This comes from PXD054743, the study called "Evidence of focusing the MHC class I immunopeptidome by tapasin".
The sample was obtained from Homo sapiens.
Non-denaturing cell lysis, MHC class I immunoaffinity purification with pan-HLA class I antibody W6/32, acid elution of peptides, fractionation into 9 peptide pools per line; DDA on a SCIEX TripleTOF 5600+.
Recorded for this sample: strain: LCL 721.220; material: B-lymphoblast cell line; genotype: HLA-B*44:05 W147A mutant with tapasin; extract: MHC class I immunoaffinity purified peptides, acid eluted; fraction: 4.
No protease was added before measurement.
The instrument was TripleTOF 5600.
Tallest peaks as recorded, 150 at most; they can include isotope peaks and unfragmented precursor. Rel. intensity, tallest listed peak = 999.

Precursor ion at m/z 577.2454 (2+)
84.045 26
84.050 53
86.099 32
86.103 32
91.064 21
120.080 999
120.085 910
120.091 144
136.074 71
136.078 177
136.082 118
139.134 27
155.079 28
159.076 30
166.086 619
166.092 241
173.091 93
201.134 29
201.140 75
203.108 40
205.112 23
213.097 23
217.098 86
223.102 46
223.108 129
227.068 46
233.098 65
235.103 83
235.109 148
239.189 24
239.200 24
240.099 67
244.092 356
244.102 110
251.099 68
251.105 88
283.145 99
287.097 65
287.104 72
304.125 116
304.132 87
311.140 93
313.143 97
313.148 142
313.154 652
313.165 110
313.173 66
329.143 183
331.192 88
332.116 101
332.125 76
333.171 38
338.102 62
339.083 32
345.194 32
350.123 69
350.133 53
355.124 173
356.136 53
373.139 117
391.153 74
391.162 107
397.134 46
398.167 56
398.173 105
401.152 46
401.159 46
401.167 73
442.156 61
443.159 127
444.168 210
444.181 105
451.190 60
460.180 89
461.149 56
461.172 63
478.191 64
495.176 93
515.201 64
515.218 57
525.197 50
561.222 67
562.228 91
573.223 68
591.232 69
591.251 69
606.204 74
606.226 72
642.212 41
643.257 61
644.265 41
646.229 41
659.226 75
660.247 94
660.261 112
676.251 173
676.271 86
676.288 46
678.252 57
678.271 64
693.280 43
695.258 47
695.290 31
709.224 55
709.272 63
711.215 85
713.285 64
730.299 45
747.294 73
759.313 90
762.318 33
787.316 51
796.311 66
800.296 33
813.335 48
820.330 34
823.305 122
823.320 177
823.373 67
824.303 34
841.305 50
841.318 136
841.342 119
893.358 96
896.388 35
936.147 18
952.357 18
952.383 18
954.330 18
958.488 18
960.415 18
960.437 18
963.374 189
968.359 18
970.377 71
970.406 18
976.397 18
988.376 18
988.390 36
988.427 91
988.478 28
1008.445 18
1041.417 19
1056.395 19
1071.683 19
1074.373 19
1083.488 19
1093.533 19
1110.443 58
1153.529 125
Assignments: {"166.086": "y1+", "313.154": "y2+", "329.143": "b3+", "444.168": "b4+", "591.232": "b5+", "678.271": "b6+", "841.342": "b7+", "988.427": "b8+", "311.140": "b3-H2O+", "573.223": "b5-H2O+", "660.261": "b6-H2O+", "823.320": "b7-H2O+", "970.377": "b8-H2O+", "173.091": "a2+", "813.335": "a7+", "960.415": "a8+", "332.125": "int DFS-H2O", "350.133": "int DFS", "355.124": "int EQD-H2O", "373.139": "int EQD", "391.162": "int QDF", "398.173": "int FSY", "478.191": "int QDFS", "84.045": "immonium E-H2O", "120.080": "immonium F", "136.074": "immonium Y"}
Proposed sequence: AEQDFSYFF
How sure: near certain
Monoisotopic mass: 1152.4764 Da; Precursor error: -0.1 ppm; Matched intensity: 33%; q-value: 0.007; Protein match: Bromodomain adjacent to zinc finger domain protein 1A (BAZ1A, Q9NRL2); Protein's organism: Homo sapiens; Precursor neutral mass: 1152.476 Da; Residues whose order the peaks leave open: A1-Q3